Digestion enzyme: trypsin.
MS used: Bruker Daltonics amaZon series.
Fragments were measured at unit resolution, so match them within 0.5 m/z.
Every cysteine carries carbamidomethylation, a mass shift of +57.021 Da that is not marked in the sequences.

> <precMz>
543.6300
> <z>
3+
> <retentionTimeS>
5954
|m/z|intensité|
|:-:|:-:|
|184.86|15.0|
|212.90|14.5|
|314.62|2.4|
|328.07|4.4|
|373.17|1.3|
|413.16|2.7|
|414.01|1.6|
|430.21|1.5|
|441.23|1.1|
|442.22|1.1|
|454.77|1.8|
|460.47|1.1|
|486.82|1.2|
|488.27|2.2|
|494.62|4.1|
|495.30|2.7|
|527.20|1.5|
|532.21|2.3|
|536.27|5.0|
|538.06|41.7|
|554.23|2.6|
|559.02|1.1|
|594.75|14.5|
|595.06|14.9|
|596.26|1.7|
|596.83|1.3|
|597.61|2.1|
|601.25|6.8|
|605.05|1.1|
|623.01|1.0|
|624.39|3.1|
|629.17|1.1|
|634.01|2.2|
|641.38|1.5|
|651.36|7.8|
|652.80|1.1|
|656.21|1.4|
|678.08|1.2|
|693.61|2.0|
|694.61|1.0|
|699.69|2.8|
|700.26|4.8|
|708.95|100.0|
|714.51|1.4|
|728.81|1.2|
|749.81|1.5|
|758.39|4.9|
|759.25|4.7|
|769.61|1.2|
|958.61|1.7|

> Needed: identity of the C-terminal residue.
That is arginine (R).

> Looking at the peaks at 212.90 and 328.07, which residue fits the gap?
It works out to 115.17, which fits aspartate (D) (residue mass 115.03).

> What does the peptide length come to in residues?
It contains 14 residues.

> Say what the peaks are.
y8(2+) at 494.62, y10(2+) at 595.06, y12(2+) at 708.95, y13(2+) at 758.39, b2 at 212.90, b3 at 328.07, b5 at 554.23, a2 at 184.86, a4 at 413.16

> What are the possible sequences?
IVDLLSEHADYVVR (firm, 99%)

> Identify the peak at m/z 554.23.
Ion b5 is the peak at m/z 554.23: the first 5 residues (IVDLL), charge 1+.

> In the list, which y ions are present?
y8, y10, y12 and y13.

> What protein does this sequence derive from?
Adenylosuccinate synthetase (purA, K0NQH6), residues 19 to 32.